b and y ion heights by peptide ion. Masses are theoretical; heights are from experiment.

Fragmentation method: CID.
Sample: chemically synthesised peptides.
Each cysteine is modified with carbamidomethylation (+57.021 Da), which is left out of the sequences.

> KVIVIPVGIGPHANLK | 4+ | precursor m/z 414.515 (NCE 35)
- 906.516 1 y9
- 763.974 1 y15^2+
- 749.528 1 b7
- 736.410 1 y7
- 714.440 1 y14^2+
- 698.427 1 b14^2+
- 679.389 1 y6
- 657.898 1 y13^2+
- 650.460 1 b6
- 608.364 1 y12^2+
- 582.336 1 y5
- 553.407 40 b5
- 551.822 83 y11^2+
- 537.358 1 b11^2+
- 503.649 8 b15^3+
- 503.296 8 y10^2+
- 460.321 1 b9^2+
- 453.761 13 y9^2+
- 445.277 1 y4
- 440.323 27 b4
- 427.940 1 b13^3+
- 425.251 1 y8^2+
- 405.912 3 y12^3+
- 404.261 1 b12^3+
- 403.779 1 b8^2+
- 375.268 3 b7^2+
- 374.240 1 y3
- 368.709 100 y7^2+
- 368.217 100 y11^3+
- 341.255 1 b3
- 340.198 1 y6^2+
- 335.866 1 y10^3+
- 325.734 6 b6^2+
- 302.843 1 y9^3+
- 291.672 1 y5^2+
- 283.836 1 y8^3+
- 277.207 9 b5^2+
- 246.142 1 y7^3+
- 228.171 1 b2
- 227.134 1 y6^3+
- 220.665 1 b4^2+
- 171.131 1 b3^2+
- 147.113 1 y1

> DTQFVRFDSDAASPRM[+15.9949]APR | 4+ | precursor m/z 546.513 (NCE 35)
- 1009.474 1 b8
- 1004.963 1 b18^2+
- 901.467 1 y8
- 894.447 1 b7
- 847.400 1 b15^2+
- 747.378 1 b6
- 718.833 5 y13^2+
- 690.006 1 y18^3+
- 670.311 2 b18^3+
- 656.323 56 y17^3+
- 645.299 2 y12^2+
- 641.789 2 b11^2+
- 614.281 59 b16^3+
- 613.637 59 y16^3+
- 606.270 1 b10^2+
- 591.277 8 b5
- 587.785 11 y11^2+
- 565.269 22 b15^3+
- 564.614 22 y15^3+
- 531.591 100 y14^3+
- 505.241 4 b8^2+
- 490.244 1 y4
- 486.756 7 y9^2+
- 479.558 1 y13^3+
- 451.237 4 y8^2+
- 447.727 1 b7^2+
- 430.535 1 y12^3+
- 415.719 2 y7^2+
- 392.193 1 y11^3+
- 374.193 1 b6^2+
- 372.203 1 y6^2+
- 345.140 1 b3
- 343.209 1 y3
- 301.161 1 y8^3+
- 272.172 1 y2
- 248.471 1 y6^3+
- 217.082 2 b2
- 216.120 1 y5^3+
- 175.119 1 y1
- 172.108 1 y3^2+

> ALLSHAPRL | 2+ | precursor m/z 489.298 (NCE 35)
- 906.552 1 y8
- 846.494 7 b8
- 793.468 25 y7
- 690.393 2 b7
- 680.384 60 y6
- 593.352 73 y5
- 593.341 73 b6
- 522.303 13 b5
- 456.293 74 y4
- 453.780 20 y8^2+
- 423.751 30 b8^2+
- 397.238 100 y7^2+
- 385.256 49 y3
- 385.245 49 b4
- 345.700 2 b7^2+
- 340.696 59 y6^2+
- 298.213 9 b3
- 297.180 40 y5^2+
- 297.174 40 b6^2+
- 288.203 4 y2
- 185.128 20 b2

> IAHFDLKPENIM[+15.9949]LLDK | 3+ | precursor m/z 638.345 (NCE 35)
- 1444.772 1 y12
- 1425.719 1 b12
- 1329.745 1 y11
- 1278.684 1 b11
- 1216.661 1 y10
- 1165.600 1 b10
- 1088.566 32 y9
- 1051.557 1 b9
- 991.513 2 y8
- 922.515 1 b8
- 900.472 6 y15^2+
- 883.961 17 b15^2+
- 864.953 35 y14^2+
- 862.470 9 y7
- 826.447 15 b14^2+
- 825.462 14 b7
- 796.424 100 y13^2+
- 748.427 4 y6
- 722.889 31 y12^2+
- 713.363 7 b12^2+
- 697.367 21 b6
- 665.376 63 y11^2+
- 608.834 8 y10^2+
- 584.283 44 b5
- 583.304 3 b10^2+
- 544.786 63 y9^2+
- 526.282 5 b9^2+
- 496.260 1 y8^2+
- 488.308 4 y4
- 469.256 7 b4
- 461.761 1 b8^2+
- 431.739 1 y7^2+
- 413.235 2 b7^2+
- 375.224 3 y3
- 349.187 1 b6^2+
- 322.187 20 b3
- 318.175 1 y5^2+
- 292.645 1 b5^2+
- 262.140 5 y2
- 235.132 1 b4^2+
- 185.128 1 b2

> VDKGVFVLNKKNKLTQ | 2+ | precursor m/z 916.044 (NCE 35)
- 1685.011 1 b15
- 1616.985 1 y14
- 1583.963 2 b14
- 1488.890 3 y13
- 1470.879 4 b13
- 1431.868 1 y12
- 1342.784 4 b12
- 1332.800 17 y11
- 1228.741 7 b11
- 1185.731 11 y10
- 1100.646 9 b10
- 1086.663 19 y9
- 973.579 16 y8
- 972.551 5 b9
- 866.509 4 y15^2+
- 859.536 10 y7
- 858.508 12 b8
- 843.009 76 b15^2+
- 808.996 100 y14^2+
- 792.485 45 b14^2+
- 745.424 22 b7
- 744.948 22 y13^2+
- 735.943 33 b13^2+
- 731.441 10 y6
- 716.438 2 y12^2+
- 671.896 4 b12^2+
- 666.904 2 y11^2+
- 646.356 8 b6
- 603.346 6 y5
- 593.369 1 y10^2+
- 499.287 8 b5
- 489.303 3 y4
- 487.293 1 y8^2+
- 400.219 3 b4
- 361.208 1 y3
- 343.198 2 b3

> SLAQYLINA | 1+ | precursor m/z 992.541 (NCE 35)
- 905.509 1 y8
- 903.493 41 b8
- 792.425 6 y7
- 789.451 100 b7
- 721.388 7 y6
- 676.366 44 b6
- 593.329 6 y5
- 563.282 10 b5
- 430.266 2 y4
- 400.219 1 b4